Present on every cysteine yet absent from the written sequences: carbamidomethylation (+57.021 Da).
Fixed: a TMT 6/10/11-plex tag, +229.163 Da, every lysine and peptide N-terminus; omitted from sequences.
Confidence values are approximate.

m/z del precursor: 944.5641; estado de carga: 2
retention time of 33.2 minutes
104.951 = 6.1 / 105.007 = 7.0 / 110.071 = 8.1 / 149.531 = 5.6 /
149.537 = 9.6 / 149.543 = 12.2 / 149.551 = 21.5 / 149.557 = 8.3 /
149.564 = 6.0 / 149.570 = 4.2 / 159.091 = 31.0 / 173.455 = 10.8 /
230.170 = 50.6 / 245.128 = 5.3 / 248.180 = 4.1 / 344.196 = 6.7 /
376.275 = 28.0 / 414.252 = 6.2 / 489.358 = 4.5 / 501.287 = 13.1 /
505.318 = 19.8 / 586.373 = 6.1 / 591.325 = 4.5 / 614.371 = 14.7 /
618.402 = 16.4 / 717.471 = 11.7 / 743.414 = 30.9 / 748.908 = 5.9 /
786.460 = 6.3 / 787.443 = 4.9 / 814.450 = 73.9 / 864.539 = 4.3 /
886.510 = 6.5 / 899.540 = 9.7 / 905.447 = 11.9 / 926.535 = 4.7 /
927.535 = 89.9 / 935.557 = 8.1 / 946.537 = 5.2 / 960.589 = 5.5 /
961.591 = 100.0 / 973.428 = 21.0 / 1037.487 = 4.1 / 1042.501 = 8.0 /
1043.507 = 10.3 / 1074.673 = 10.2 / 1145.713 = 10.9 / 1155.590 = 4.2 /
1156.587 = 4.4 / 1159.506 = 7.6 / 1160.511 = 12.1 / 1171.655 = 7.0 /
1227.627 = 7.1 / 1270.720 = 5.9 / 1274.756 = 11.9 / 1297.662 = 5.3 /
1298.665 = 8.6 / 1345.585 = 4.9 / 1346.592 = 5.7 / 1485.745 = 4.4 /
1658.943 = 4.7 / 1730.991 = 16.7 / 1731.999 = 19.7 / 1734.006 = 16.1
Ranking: {"PSSIEAIPFVIEK": "firm"}
Mods: only the fixed ones
Elemental formula: C83[13C]8H148N16[15N]2O24
Monoisotopic mass: 1887.1123 Da
Bond coverage: 11 of 12
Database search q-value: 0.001
Source protein: 2-hydroxyacyl-CoA lyase 1 (HACL1, Q9UJ83)
Order not shown by the fragments: P1-S2
Peak assignments: 230.170 -> cleaved tag, 245.128 -> internal-PF, 344.196 -> internal-PFV, 376.275 -> y1, 414.252 -> b2, 501.287 -> b3, 505.318 -> y2, 586.373 -> a4, 614.371 -> b4, 618.402 -> y3, 717.471 -> y4, 743.414 -> b5, 786.460 -> a6, 814.450 -> b6, 864.539 -> y5, 899.540 -> a7, 927.535 -> b7, 935.557 -> precursor-H2O 2+, 961.591 -> y6, 1074.673 -> y7, 1145.713 -> y8, 1171.655 -> b9, 1270.720 -> b10, 1274.756 -> y9

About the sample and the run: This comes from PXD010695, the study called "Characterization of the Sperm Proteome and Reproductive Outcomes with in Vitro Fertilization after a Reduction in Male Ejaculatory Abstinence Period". Source organism: Homo sapiens. Peptides were generated by digestion with trypsin. For these measurements the instrument was Orbitrap Fusion and fragmentation was done by HCD.